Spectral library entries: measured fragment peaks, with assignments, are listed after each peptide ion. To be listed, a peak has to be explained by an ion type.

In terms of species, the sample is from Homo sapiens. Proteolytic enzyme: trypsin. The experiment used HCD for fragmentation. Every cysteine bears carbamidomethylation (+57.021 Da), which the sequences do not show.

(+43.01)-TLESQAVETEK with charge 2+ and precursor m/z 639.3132
102.0556	9	Imm-E
130.0865	5	y1-NH3
145.0606	16	b1
147.1125	14	y1
199.0714	7	int ES-H2O
215.1389	50	int LE-CO
216.0979	6	int SQ
217.0822	5	int ES
240.1343	100	b2-H2O
243.1333	29	int LE
258.1449	25	b2
276.1546	6	y2
330.1667	4	y6-NH3++
377.2031	27	y3
387.1879	27	b3
474.2180	5	b4
506.2470	43	y4
605.3147	21	y5
673.3132	17	b6
676.3513	39	y6
804.4097	32	y7
891.4426	96	y8
1002.4740	18	b9
1020.4820	77	y9
1133.5677	9	y10
Probability correct: 0.99

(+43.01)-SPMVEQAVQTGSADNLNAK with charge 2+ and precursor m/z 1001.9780
104.0533	5	Imm-M
147.1128	11	y1
201.1056	7	int PM-CO
210.0872	10	b2-H2O
218.1498	16	y2
228.0976	12	b2
229.1008	17	int PM
315.1661	4	y3-NH3
328.1688	21	int PMV
331.1428	4	a3
332.1927	26	y3
357.1768	5	int VEQ
359.1384	36	b3
428.2132	6	int VEQA
430.2122	5	a4
445.2756	7	y4
457.2119	28	int PMVE
458.2074	23	b4
559.3204	14	y5
585.2704	35	int PMVEQ
587.2490	9	b5
656.3071	41	int PMVEQA
674.3486	15	y6
715.3078	7	b6
745.3876	12	y7
786.3454	27	b7
832.4150	14	y8
885.4189	8	b8
889.4377	56	y9
927.9504	9	y18-H2O++
928.4495	25	y18-NH3++
936.9599	100	y18++
972.4676	7	y10-H2O
973.4576	5	y10-NH3
990.4850	49	y10
1100.5349	8	y11-H2O
1101.5204	18	y11-NH3
1114.5128	5	b10
1118.5439	52	y11
1200.5781	4	y12-NH3
1217.6139	47	y12
1288.6512	37	y13
1399.6909	7	y14-NH3
1416.7086	16	y14
1527.7285	4	y15-H2O
1545.7526	26	y15
Probability correct: 0.99

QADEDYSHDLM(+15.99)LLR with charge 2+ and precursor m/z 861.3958
101.0713	7	a1
102.0554	8	Imm-E
110.0716	9	Imm-H
136.0756	9	Imm-Y
172.1079	19	a2
175.1189	37	y1
182.0923	9	b2-H2O
183.0763	8	b2-NH3
200.1028	11	b2
245.0767	15	int DE
288.2029	10	y2
297.1191	10	b3-H2O
298.1032	16	b3-NH3
315.1294	7	b3
342.0928	6	int DED-H2O
360.1036	13	int DED
401.2867	10	y3
426.1620	8	b4-H2O
427.1429	5	b4-NH3
457.2489	6	y7++
484.3239	8	y4-CH4SO
541.1886	19	b5-H2O
542.1714	19	b5-NH3
548.3230	6	y4
550.2970	6	y9-CH4SO++
559.1993	7	b5
582.2964	9	y9++
597.4083	18	y5-CH4SO
639.8105	7	y10++
661.4064	16	y5
672.3322	6	y11-CH4SO++
695.3276	5	y11-H2O++
704.3315	9	y11++
712.4346	17	y6-CH4SO
729.8467	8	y12-CH4SO++
761.8456	8	y12++
762.3479	10	y12++ iso1
765.3651	5	y13-CH4SO++
776.4342	17	y6
797.3643	8	y13++
829.3936	14	precursor-CH4SO++
829.8949	16	precursor-CH4SO++ iso1
849.4944	20	y7-CH4SO
852.3879	42	precursor-H2O++
852.8837	100	precursor-NH3++
913.4926	18	y7
936.5262	27	y8-CH4SO
1000.5258	26	y8
1043.3684	5	b9-H2O
1044.3560	11	b9-NH3
1099.5890	18	y9-CH4SO
1163.5878	13	y9
1214.6163	10	y10-CH4SO
1278.6155	9	y10
1343.6603	6	y11-CH4SO
1458.6865	10	y12-CH4SO
1522.6844	7	y12
Probability correct: 0.99